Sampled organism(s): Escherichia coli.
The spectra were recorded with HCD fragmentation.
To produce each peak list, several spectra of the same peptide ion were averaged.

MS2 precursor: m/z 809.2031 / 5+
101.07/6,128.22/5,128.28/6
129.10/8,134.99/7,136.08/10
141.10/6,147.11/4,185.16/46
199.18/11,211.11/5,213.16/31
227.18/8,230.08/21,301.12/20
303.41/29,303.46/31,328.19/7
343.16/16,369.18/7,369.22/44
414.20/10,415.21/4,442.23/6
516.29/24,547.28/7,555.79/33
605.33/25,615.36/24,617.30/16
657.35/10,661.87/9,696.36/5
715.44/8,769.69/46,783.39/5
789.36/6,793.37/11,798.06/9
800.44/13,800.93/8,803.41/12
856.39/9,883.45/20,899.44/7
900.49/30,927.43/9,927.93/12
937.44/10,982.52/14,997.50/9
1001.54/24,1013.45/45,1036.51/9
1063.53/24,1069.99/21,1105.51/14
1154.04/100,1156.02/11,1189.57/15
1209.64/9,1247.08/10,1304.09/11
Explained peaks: y1+ +K at 147.11, y13++ at 789.36, y15++ +YL at 927.43, y17++ +GD at 1013.45, y18++ +L at 1069.99, y19++ +A at 1105.51, y20++ +P at 1154.04, y20+++ at 769.69, y21++ +A at 1189.57, y21+++ at 793.37, y22++ +D at 1247.08, y23++ +N at 1304.09, b2+ +VL at 213.16, b3+ +D at 328.19, b4+ +S at 415.21, b6+ +KN at 657.35, b8+ +PE at 883.45, b8++ at 442.23, b9+ +V at 982.52, b10++ +Q at 555.79, b11+ +V at 1209.64, b11++ at 605.33, b12++ +L at 661.87, y1-H2O+ at 129.10, b10-NH3++ at 547.28, a2+ at 185.16, int LL-CO at 199.18, int LL at 227.18, int ND at 230.08, int NDA at 301.12, int LND at 343.16, int LNDA at 414.20, immonium Q at 101.07, immonium Y at 136.08, y15++ 13C at 927.93
Rank 1: VLDSKNPEVQVLLNDAPALGDYLDEESREHFAGLC[Carbamidomethyl]K
Est. probability: 0.99
Modified residues: carbamidomethylation on C35 | Molecular formula: C176H277N47O60S | Matched intensity: 62% | Backbone bonds with an ion: 19 of 35 | Residues whose order the peaks leave open: V1-L2, K5-N6, P7-E8, G20-D21, Y22-L23, D24-C35